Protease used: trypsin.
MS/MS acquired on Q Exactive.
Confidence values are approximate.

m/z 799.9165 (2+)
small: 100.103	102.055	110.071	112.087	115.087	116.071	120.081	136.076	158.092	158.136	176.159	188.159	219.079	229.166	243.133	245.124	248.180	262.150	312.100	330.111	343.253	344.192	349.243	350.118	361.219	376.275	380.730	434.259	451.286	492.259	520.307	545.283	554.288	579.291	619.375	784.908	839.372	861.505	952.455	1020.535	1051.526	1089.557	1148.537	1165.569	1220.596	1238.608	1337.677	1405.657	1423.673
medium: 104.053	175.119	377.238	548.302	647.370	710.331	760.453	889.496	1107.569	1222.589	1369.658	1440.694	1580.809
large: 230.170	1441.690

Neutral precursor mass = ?
Neutral mass: 1597.818 Da; formula: (m/z − 1.00728) × 2.

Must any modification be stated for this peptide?
Yes, namely a TMT 6/10/11-plex tag on the N-terminus.

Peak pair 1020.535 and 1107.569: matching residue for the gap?
The gap comes to 87.034. The residue that fits is serine (S), residue mass 87.032.

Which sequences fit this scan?
[TMT6plex]-FGNVLEMSMVSR, firm

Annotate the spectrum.
102.055 → immonium E
104.053 → immonium M
112.087 → immonium R-17
120.081 → immonium F
158.092 → y_1-17
175.119 → y_1
219.079 → internal MS
230.170 → cleaved tag
243.133 → internal LE
245.124 → y_2-17
262.150 → y_2
344.192 → y_3-17
349.243 → a_1
350.118 → internal MSM
361.219 → y_3
377.238 → b_1
434.259 → b_2
492.259 → y_4
520.307 → a_3
548.302 → b_3
579.291 → y_5
619.375 → a_4
647.370 → b_4
710.331 → y_6
760.453 → b_5
839.372 → y_7
861.505 → a_6
889.496 → b_6
952.455 → y_8
1020.535 → b_7
1051.526 → y_9
1089.557 → b_8-18
1107.569 → b_8
1148.537 → y_10-17
1165.569 → y_10
1220.596 → b_9-18
1222.589 → y_11
1238.608 → b_9
1337.677 → b_10

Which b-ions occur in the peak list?
b1, b2, b3, b4, b5, b6, b7, b8, b9 and b10.

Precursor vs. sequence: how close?
Calculated m/z: 799.9152; error: +1.6 ppm.